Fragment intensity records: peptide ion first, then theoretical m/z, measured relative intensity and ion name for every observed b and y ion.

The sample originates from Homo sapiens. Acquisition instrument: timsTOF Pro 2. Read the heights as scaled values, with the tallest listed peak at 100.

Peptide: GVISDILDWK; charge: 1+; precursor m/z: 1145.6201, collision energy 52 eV
333.192 89 [y2] / 357.213 77 [b4] / 448.219 80 [y3] / 472.240 89 [b5] / 561.303 100 [y4] / 585.324 78 [b6] / 674.387 84 [y5] / 698.408 52 [b7] / 789.414 45 [y6] / 813.435 87 [b8]
876.446 48 [y7] / 999.515 56 [b9]

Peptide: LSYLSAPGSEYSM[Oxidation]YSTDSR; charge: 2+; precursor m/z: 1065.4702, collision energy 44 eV
364.187 100 [b3] / 477.271 57 [b4] / 478.226 50 [y4] / 565.258 49 [y5] / 635.340 50 [b6] / 732.393 61 [b7] / 962.388 59 [y8] / 1005.489 93 [b10] / 1125.452 54 [y9] / 1495.601 38 [y13]

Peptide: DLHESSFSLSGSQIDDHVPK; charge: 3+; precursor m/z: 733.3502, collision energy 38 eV
244.166 63 [y2] / 343.234 65 [y3] / 366.177 68 [b3] / 412.219 60 [y7 2+] / 480.293 76 [y4] / 495.220 44 [b4] / 508.738 100 [b9 2+] / 519.764 46 [y9 2+] / 548.275 88 [y10 2+] / 552.254 97 [b10 2+]
582.252 49 [b5] / 591.791 64 [y11 2+] / 595.320 81 [y5] / 669.284 34 [b6] / 691.849 33 [y13 2+] / 710.347 66 [y6] / 765.383 64 [y14 2+] / 816.352 32 [b7] / 823.431 56 [y7] / 852.415 41 [y16 2+]
903.384 63 [b8] / 916.937 91 [y17 2+] / 928.408 53 [b17 2+] / 951.489 41 [y8] / 977.943 80 [b18 2+] / 1016.468 26 [b9] / 1026.469 51 [b19 2+] / 1038.521 63 [y9] / 1095.543 29 [y10] / 1103.500 31 [b10]
1160.522 65 [b11] / 1182.575 50 [y11] / 1247.554 37 [b12] / 1295.659 27 [y12] / 1375.612 58 [b13]

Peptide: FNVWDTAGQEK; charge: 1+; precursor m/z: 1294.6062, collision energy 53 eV
461.235 100 [y4] / 532.273 72 [y5] / 633.320 91 [y6] / 748.347 82 [y7] / 834.378 47 [b7] / 934.427 46 [y8]

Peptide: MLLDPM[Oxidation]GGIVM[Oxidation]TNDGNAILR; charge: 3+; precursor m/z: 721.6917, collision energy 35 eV
245.132 71 [b2] / 358.216 100 [b3] / 401.287 50 [y3] / 472.324 29 [y4] / 473.243 58 [b4] / 487.257 71 [y9 2+] / 643.389 50 [y6] / 758.416 61 [y7] / 831.374 50 [b8] / 845.916 52 [y16 2+]
872.458 35 [y8] / 903.430 27 [y17 2+] / 944.458 38 [b9] / 973.506 51 [y9] / 1120.542 21 [y10] / 1190.562 4 [b11]

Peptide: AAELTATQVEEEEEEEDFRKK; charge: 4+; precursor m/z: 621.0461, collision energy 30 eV
272.124 12 [b3] / 275.208 43 [y2] / 385.208 29 [b4] / 411.727 36 [y6 2+] / 431.309 33 [y3] / 476.248 44 [y7 2+] / 486.256 44 [b5] / 540.770 41 [y8 2+] / 557.293 18 [b6] / 578.377 40 [y4]
605.291 69 [y9 2+] / 658.341 34 [b7] / 669.812 68 [y10 2+] / 693.404 22 [y5] / 734.334 61 [y11 2+] / 786.399 46 [b8] / 798.855 100 [y12 2+] / 822.447 29 [y6] / 848.389 71 [y13 2+] / 885.468 25 [b9]
912.418 60 [y14 2+] / 951.489 20 [y7] / 962.942 25 [y15 2+] / 998.461 20 [y16 2+] / 1014.510 31 [b10] / 1080.532 12 [y8] / 1209.575 12 [y9] / 1272.595 23 [b12] / 1338.617 23 [y10]

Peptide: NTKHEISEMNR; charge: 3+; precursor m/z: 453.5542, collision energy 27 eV
508.235 51 [y8 2+] / 549.245 54 [y4] / 572.282 93 [y9 2+] / 610.294 65 [b5] / 622.806 100 [y10 2+] / 636.277 68 [y5] / 749.361 40 [y6]

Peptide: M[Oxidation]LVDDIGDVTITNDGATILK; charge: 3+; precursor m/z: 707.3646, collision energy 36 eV
360.195 10 [b3] / 474.329 59 [y4] / 545.366 66 [y5] / 590.249 51 [b5] / 602.387 46 [y6] / 703.333 56 [b6] / 717.414 71 [y7] / 760.355 100 [b7] / 831.457 49 [y8] / 875.382 63 [b8]
932.505 87 [y9] / 974.450 76 [b9] / 1045.589 32 [y10] / 1075.498 64 [b10] / 1146.636 29 [y11]

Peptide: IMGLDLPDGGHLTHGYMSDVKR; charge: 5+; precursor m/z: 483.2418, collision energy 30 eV
402.282 50 [y3] / 530.264 58 [b5] / 604.341 100 [y5] / 735.382 38 [y6] / 779.383 35 [y14 2+] / 836.897 66 [y15 2+] / 898.445 44 [y7]

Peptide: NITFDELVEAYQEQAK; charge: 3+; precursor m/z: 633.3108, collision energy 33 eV
475.251 100 [y4] / 591.277 56 [b5] / 603.310 57 [y5] / 720.320 52 [b6] / 766.373 40 [y6] / 837.410 34 [y7] / 966.453 37 [y8] / 1065.521 28 [y9] / 1178.605 43 [y10]

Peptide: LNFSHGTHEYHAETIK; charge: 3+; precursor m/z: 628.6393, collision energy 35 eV
260.197 39 [y2] / 361.245 47 [y3] / 375.203 24 [b3] / 431.227 54 [y7 2+] / 462.235 50 [b4] / 490.287 43 [y4] / 495.748 86 [y8 2+] / 512.236 65 [b9 2+] / 561.324 45 [y5] / 564.278 40 [y9 2+]
593.767 56 [b10 2+] / 599.294 30 [b5] / 643.312 47 [y11 2+] / 662.297 67 [b11 2+] / 697.815 16 [b12 2+] / 698.383 35 [y6] / 711.842 100 [y12 2+] / 755.358 33 [y13 2+] / 757.363 40 [b7] / 762.337 79 [b13 2+]
828.892 50 [y14 2+] / 861.446 35 [y7] / 885.913 30 [y15 2+] / 990.489 3 [y8] / 1023.464 3 [b9] / 1127.548 16 [y9]

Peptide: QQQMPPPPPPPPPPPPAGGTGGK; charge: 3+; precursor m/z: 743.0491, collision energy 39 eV
257.124 45 [b2] / 362.203 47 [y4] / 385.183 40 [b3] / 419.225 47 [y5] / 419.725 35 [y10 2+] / 516.224 62 [b4] / 516.777 54 [y12 2+] / 565.304 54 [y13 2+] / 613.276 55 [b5] / 613.830 64 [y14 2+]
644.336 100 [y8] / 662.356 54 [y15 2+] / 710.329 32 [b6] / 710.883 64 [y16 2+] / 741.389 58 [y9] / 759.409 34 [y17 2+] / 807.936 40 [y18 2+] / 838.442 50 [y10] / 935.495 43 [y11] / 1001.487 32 [b9]
1032.547 55 [y12] / 1098.540 35 [b10] / 1129.600 38 [y13] / 1226.653 40 [y14]

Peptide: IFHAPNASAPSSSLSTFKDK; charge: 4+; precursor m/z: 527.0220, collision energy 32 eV
261.160 57 [b2] / 390.235 55 [y3] / 398.219 63 [b3] / 469.256 66 [b4] / 537.303 27 [y4] / 598.812 60 [y11 2+] / 634.330 37 [y12 2+] / 638.351 51 [y5] / 680.352 100 [b6] / 725.383 62 [y6]
751.389 37 [b7] / 838.421 62 [b8] / 838.467 37 [y7] / 854.431 28 [y17 2+] / 909.458 48 [b9] / 925.499 56 [y8] / 1012.531 35 [y9] / 1099.563 35 [y10] / 1267.653 21 [y12]